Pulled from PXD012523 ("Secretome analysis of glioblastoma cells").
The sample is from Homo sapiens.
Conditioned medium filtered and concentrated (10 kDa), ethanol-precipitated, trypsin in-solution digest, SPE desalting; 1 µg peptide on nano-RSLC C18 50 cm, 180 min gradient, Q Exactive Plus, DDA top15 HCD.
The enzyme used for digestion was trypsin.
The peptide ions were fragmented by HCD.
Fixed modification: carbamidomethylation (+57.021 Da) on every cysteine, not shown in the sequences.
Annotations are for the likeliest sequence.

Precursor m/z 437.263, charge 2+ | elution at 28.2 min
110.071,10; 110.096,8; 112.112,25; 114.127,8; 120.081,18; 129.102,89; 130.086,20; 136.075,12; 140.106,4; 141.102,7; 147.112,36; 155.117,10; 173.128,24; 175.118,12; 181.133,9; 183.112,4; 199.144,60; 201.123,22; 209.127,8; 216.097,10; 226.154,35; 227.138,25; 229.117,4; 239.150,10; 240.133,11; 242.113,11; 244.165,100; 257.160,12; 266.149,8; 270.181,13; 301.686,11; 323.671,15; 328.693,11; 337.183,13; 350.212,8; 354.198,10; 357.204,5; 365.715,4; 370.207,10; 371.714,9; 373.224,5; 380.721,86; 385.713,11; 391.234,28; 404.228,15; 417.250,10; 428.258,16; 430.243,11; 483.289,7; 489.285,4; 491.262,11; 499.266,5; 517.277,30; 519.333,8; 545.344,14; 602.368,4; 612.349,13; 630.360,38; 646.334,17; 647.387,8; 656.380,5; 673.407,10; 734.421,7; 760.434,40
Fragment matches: nothing assigned
Proposed peptides: none found
Precursor neutral mass: 872.511 Da